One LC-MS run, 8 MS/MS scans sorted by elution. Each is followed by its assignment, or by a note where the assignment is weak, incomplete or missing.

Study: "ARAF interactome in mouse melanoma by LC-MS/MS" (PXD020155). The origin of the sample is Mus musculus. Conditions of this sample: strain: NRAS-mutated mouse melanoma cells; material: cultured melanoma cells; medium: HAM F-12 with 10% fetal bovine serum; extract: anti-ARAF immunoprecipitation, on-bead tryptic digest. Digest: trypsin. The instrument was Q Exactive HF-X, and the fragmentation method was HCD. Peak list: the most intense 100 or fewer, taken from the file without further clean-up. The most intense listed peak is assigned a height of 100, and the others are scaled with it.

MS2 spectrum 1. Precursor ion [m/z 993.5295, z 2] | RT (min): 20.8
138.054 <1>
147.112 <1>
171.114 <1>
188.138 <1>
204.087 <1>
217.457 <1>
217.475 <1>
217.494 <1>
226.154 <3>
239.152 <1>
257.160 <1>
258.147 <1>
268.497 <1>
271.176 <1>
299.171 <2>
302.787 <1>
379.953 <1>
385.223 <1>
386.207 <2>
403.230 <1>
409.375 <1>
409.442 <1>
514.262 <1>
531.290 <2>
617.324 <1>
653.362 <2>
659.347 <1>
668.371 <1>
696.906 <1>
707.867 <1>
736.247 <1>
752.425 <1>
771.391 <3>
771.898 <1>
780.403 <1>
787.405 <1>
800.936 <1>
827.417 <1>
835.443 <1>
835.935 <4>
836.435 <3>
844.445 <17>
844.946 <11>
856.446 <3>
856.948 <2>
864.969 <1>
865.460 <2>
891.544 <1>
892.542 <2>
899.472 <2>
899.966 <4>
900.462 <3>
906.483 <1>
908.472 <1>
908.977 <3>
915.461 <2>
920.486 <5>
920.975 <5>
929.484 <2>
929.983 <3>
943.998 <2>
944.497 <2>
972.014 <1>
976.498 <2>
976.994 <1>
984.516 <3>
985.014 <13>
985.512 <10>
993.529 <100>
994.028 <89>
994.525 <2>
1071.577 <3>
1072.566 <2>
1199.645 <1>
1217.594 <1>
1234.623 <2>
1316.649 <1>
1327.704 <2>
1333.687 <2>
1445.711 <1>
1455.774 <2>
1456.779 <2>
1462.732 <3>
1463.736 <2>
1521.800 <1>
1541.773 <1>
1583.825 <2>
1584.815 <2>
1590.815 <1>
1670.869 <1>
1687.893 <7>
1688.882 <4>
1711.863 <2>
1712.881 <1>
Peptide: VAQPKEVYRQQQQQQK 99%
PTMs: none
Precursor mass error: +0.1 ppm
Labelled peaks:
147.11: y1
403.23: y3
531.29: y4
659.35: y5
787.41: y6
915.46: y7
1234.62: y9
1333.69: y10
1462.73: y11
1590.82: y12
1687.89: y13
844.45: y13++
908.47: y14++
944.00: y15++
171.11: b2
299.17: b3
653.36: b6
752.43: b7
1071.58: b9
1199.65: b10
1327.70: b11
1455.77: b12
1583.83: b13
1711.86: b14
856.45: b14++
920.49: b15++
257.16: y2-H2O
258.15: y2-NH3
386.21: y3-NH3
514.26: y4-NH3
1217.59: y9-NH3
1316.65: y10-NH3
1445.71: y11-NH3
1670.87: y13-NH3
835.44: y13-H2O++
835.94: y13-NH3++
899.47: y14-H2O++
899.97: y14-NH3++
271.18: a3
984.52: prec-H2O++
985.01: prec-NH3++
993.53: prec++
226.15: PK internal
617.32: PKEVY internal
836.44: y13-NH3++ isotope
844.95: y13++ isotope
856.95: b14++ isotope
900.46: y14-NH3++ isotope
908.98: y14++ isotope
944.50: y15++ isotope
985.51: prec-NH3++ isotope
994.03: prec++ isotope
994.53: prec++ 2nd isotope
1456.78: b12 isotope
1463.74: y11 isotope

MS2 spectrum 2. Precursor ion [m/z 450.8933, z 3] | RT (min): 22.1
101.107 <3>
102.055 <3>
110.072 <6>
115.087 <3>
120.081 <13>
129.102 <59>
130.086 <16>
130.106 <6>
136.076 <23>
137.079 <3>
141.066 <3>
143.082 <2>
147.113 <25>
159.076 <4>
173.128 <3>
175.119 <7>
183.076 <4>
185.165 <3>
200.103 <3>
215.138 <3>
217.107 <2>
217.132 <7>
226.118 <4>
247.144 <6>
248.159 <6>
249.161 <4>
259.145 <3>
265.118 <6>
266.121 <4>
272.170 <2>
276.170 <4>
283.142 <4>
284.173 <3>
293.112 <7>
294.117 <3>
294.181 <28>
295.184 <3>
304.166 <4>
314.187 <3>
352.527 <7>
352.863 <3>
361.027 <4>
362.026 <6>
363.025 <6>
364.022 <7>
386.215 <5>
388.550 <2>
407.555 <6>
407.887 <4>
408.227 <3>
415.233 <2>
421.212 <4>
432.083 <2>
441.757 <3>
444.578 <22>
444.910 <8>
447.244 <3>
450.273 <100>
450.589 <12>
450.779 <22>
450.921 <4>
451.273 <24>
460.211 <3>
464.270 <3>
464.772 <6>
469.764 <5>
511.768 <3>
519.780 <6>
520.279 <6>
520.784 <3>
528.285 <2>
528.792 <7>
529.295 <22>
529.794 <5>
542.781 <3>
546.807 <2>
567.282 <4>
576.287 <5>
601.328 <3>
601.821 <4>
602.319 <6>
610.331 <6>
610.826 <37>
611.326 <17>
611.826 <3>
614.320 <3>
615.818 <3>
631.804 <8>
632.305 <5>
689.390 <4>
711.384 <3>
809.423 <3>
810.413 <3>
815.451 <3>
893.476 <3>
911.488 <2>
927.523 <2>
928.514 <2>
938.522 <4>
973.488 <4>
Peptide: AQEEYERVQAK 95%
PTMs: none
Precursor mass error: +0.4 ppm
Labelled peaks:
147.11: y1
893.48: y7
447.24: y7++
511.77: y8++
576.29: y9++
200.10: b2
129.10: y1-H2O
130.09: y1-NH3
567.28: y9-H2O++
631.80: y10-NH3++
183.08: b2-NH3
101.11: K immonium
102.06: E immonium
136.08: Y immonium
130.11: y1-H2O isotope
137.08: Y immonium isotope
632.31: y10-NH3++ isotope

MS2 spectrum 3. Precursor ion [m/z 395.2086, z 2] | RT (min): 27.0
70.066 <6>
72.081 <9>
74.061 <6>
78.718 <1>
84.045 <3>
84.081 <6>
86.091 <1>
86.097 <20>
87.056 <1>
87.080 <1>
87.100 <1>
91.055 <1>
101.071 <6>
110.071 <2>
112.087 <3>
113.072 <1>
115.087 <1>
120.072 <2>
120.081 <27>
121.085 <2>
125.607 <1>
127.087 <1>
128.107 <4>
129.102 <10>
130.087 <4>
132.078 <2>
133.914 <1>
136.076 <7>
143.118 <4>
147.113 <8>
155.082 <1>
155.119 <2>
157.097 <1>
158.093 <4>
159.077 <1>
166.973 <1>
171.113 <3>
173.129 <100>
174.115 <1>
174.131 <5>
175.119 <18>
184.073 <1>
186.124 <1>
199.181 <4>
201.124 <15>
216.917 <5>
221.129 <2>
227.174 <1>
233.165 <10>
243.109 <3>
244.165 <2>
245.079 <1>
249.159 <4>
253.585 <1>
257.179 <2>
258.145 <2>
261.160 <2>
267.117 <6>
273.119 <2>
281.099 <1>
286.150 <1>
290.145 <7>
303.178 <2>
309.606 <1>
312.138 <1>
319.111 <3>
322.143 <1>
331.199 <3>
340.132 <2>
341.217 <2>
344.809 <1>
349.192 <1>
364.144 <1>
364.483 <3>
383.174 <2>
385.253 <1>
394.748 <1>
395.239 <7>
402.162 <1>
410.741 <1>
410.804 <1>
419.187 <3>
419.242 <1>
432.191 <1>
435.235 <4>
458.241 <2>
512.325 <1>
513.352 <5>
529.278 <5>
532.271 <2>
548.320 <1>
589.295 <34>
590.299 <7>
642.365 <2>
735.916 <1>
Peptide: TVGLEDR 95%
PTMs: none
Precursor mass error: -0.2 ppm
Labelled peaks:
175.12: y1
290.15: y2
419.19: y3
532.27: y4
589.30: y5
201.12: b2
258.15: b3
158.09: y1-NH3
273.12: y2-NH3
402.16: y3-NH3
74.06: a1
173.13: a2
129.10: VG-CO internal
143.12: GL-CO internal
157.10: VG internal
171.11: GL internal
245.08: ED internal
72.08: V immonium
84.05: E-H2O immonium
86.10: L/I immonium
112.09: R-NH3 immonium
87.10: L/I immonium isotope
174.13: a2 isotope
590.30: y5 isotope

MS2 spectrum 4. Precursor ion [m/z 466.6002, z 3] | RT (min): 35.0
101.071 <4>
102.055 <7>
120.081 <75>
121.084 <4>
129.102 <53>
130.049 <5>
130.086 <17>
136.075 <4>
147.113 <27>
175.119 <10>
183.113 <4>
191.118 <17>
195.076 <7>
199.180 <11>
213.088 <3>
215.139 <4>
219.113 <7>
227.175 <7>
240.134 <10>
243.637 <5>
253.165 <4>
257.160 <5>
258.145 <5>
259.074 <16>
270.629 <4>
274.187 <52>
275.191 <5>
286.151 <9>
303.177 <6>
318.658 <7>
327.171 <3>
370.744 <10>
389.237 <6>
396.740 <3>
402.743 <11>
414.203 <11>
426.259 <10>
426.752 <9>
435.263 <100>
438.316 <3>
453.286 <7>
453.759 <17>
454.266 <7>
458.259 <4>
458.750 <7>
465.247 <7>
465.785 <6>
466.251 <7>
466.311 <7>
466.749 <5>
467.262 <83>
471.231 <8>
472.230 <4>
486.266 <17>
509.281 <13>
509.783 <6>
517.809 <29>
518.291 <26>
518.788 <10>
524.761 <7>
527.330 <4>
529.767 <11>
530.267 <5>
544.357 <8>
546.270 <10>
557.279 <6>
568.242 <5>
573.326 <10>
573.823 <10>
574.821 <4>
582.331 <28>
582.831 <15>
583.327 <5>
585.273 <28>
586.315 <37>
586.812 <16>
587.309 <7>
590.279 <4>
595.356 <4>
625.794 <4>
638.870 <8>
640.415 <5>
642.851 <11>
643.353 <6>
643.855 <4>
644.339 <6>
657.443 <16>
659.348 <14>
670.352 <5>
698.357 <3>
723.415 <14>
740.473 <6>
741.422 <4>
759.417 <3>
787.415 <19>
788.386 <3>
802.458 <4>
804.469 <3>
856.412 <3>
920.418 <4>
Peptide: ILIENGVAERQR 90%
PTMs: none
Precursor mass error: +0.1 ppm
Labelled peaks:
175.12: y1
303.18: y2
659.35: y5
529.77: y9++
586.32: y10++
642.85: y11++
227.18: b2
286.15: y2-NH3
199.18: a2
101.07: Q immonium
102.06: E immonium
530.27: y9++ isotope
586.81: y10++ isotope
587.31: y10++ 2nd isotope
643.35: y11++ isotope
643.86: y11++ 2nd isotope

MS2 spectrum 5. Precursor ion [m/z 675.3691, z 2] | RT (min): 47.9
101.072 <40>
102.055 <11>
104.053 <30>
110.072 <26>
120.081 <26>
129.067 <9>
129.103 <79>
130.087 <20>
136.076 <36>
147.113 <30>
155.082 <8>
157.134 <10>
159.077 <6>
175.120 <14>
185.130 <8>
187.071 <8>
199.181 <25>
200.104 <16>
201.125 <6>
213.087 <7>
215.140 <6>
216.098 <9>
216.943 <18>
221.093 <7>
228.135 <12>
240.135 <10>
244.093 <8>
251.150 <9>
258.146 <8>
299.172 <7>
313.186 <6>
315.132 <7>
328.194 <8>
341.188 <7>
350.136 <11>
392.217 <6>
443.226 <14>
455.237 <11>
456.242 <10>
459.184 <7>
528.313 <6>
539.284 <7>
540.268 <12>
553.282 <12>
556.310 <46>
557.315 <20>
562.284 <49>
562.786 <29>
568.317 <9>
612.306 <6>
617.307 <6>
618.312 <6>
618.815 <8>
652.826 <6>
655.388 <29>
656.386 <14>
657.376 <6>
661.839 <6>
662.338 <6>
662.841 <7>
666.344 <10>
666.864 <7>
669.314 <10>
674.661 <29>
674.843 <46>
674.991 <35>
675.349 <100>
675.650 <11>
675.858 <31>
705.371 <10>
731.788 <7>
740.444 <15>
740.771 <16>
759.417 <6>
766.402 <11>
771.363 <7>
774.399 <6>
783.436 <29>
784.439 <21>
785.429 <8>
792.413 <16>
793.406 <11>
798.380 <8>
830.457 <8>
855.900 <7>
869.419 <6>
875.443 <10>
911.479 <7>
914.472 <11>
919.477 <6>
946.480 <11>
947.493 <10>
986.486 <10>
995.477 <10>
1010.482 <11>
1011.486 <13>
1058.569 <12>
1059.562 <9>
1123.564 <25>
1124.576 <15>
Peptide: KYEVADVGIEVK 90%
PTMs: none
Precursor mass error: -0.1 ppm
Labelled peaks:
147.11: y1
759.42: y7
830.46: y8
1058.57: y10
129.10: y1-H2O
130.09: y1-NH3
528.31: y5-NH3
666.86: prec-NH3++
102.06: E immonium
136.08: Y immonium
Probable second peptide in the scan: KENALVQMADGSQAQLAM[Oxidation]SHLNGHK/4 at m/z 674.33, with b2 258.15, b4 443.23, y4 455.24, b5 556.31, y5 568.32, b7 783.44, y7 792.41, b8 914.47, y9 1010.48, y10 1123.56

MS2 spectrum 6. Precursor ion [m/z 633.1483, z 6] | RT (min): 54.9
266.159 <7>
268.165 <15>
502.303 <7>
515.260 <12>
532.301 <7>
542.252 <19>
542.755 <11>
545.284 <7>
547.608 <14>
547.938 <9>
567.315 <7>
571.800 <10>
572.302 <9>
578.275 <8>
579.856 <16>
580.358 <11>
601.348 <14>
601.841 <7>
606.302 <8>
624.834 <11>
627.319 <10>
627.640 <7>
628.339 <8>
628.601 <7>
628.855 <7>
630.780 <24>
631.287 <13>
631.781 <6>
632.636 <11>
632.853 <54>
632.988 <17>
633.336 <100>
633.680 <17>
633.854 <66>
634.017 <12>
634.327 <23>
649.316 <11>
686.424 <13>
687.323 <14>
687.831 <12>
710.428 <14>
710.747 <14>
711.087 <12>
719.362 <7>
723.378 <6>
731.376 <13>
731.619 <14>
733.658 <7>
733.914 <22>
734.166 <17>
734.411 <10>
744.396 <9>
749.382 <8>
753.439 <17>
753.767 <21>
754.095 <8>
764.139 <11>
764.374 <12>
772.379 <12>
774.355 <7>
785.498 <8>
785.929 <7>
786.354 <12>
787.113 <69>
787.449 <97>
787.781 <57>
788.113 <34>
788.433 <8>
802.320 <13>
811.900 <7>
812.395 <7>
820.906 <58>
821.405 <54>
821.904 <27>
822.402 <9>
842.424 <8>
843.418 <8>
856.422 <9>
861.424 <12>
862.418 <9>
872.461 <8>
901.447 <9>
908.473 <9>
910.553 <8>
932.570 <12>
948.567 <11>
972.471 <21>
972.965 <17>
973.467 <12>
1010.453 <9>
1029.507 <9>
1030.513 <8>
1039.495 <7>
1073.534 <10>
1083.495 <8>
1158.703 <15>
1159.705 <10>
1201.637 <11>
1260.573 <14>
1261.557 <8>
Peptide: KHPFYTSPALFM[Oxidation]ANHGQPIPGLISYSHHATGSADK 90%
PTMs: oxidation on M12
Precursor mass error: -0.3 ppm
Labelled peaks:
578.28: y6
649.32: y7
1010.45: y10
1260.57: y12
630.78: y12++
687.32: y13++
772.38: y15++
820.91: y16++
547.61: y16+++
266.16: b2
861.42: b7
1029.51: b9
515.26: b9++
571.80: b10++
972.47: b17++
811.90: y16-H2O++
843.42: b7-H2O
268.17: IPG internal
547.94: y16+++ isotope
572.30: b10++ isotope
631.29: y12++ isotope
687.83: y13++ isotope
812.40: y16-H2O++ isotope
821.41: y16++ isotope
821.90: y16++ 2nd isotope
822.40: y16++ 3rd isotope
972.97: b17++ isotope
973.47: b17++ 2nd isotope
1030.51: b9 isotope

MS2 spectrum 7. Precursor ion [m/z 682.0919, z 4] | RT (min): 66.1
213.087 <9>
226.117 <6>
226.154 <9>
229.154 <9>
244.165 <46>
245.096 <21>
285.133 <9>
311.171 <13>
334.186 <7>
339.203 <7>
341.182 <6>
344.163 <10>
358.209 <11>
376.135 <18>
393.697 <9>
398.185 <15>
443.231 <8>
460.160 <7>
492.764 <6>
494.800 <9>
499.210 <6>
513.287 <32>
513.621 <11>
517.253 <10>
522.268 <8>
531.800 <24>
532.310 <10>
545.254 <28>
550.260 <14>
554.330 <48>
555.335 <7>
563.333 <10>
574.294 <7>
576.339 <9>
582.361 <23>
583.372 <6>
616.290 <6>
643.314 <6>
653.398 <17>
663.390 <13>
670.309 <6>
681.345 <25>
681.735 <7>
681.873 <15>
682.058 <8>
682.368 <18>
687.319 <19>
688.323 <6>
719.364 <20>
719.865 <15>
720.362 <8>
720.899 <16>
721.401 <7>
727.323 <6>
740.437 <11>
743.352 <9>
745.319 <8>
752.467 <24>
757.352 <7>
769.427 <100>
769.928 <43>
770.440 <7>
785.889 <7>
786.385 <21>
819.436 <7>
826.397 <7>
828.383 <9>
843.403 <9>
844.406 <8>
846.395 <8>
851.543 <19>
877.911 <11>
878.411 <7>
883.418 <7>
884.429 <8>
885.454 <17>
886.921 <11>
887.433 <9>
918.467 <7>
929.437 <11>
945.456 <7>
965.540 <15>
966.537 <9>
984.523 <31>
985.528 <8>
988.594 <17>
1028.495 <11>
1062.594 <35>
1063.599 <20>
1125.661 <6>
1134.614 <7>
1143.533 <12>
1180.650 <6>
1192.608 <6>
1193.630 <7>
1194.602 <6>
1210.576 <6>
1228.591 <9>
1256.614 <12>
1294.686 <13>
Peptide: AAASAQTSSAVETLPM[Oxidation]MPPQSAPIQPK 75%; alternatively AAASAQTSSAVETLPMM[Oxidation]PPQSAPIQPK 15%
The peaks do not settle the modification site.
Labelled peaks, taking the likeliest candidate:
244.17: y2
582.36: y5
653.40: y6
965.54: y9
1062.59: y10
531.80: y10++
1193.63: y11
719.36: y13++
1256.61: y24++
846.40: b10
945.46: b11
226.15: y2-H2O
670.31: b8-H2O
757.35: b9-H2O
828.38: b10-H2O
339.20: PIQ internal
376.14: PM[Oxidation]M internal
719.87: y13++ isotope
720.36: y13++ 2nd isotope
966.54: y9 isotope
1063.60: y10 isotope
Probable second peptide in the scan: IM[Oxidation]HFPTWVDLKGEDSVPDTVHHVVVPVNPK/5 at m/z 682.55, with y3 358.21, b3 398.19, b4 545.25, y5 554.33, b6 743.35, y7 752.47, b7 929.44, y9 988.59, b8 1028.50, b9 1143.53

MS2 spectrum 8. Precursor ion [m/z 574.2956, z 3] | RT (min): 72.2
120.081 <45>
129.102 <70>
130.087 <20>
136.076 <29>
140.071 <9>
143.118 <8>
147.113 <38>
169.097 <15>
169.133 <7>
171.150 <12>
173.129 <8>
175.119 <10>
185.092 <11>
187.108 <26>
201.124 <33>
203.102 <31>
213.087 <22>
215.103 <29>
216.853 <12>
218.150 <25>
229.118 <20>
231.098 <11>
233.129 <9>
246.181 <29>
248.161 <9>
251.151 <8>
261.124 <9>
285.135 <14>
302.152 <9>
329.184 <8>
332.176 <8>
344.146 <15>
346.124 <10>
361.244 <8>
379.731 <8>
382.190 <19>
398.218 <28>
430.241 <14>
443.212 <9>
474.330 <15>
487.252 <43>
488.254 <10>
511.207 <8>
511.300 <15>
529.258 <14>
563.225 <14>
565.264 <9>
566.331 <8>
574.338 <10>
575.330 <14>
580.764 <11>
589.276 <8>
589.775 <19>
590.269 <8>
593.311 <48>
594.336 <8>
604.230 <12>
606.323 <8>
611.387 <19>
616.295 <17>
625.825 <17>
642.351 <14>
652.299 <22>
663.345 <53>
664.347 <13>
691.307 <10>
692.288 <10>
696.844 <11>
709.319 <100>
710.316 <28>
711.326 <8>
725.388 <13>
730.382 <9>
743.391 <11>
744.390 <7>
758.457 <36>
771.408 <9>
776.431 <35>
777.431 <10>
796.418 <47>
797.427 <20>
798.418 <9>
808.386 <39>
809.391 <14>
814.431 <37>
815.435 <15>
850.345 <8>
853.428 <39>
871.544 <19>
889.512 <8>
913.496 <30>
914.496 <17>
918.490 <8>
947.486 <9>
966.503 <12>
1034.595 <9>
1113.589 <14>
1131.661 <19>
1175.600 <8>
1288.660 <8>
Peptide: MLHFLTAVVGSTCDVK 99%
PTMs: none
Precursor mass error: -2.2 ppm
Labelled peaks:
147.11: y1
246.18: y2
565.26: y5
652.30: y6
709.32: y7
808.39: y8
382.19: b3
529.26: b4
743.39: b6
814.43: b7
913.50: b8
129.10: y1-H2O
130.09: y1-NH3
691.31: y7-H2O
692.29: y7-NH3
1175.60: y12-NH3
725.39: b6-H2O
796.42: b7-H2O
398.22: LHF internal
511.30: LHFL internal
120.08: F immonium
710.32: y7 isotope
711.33: y7 2nd isotope
744.39: b6 isotope
797.43: b7-H2O isotope
809.39: y8 isotope
815.44: b7 isotope
914.50: b8 isotope
Probable second peptide in the scan: TEDLFENRLSSLIIGSSKER/4 at m/z 574.31, with y1 175.12, b2 231.10, b3 346.12, y5 606.32, y6 663.35, y7 776.43, y8 889.51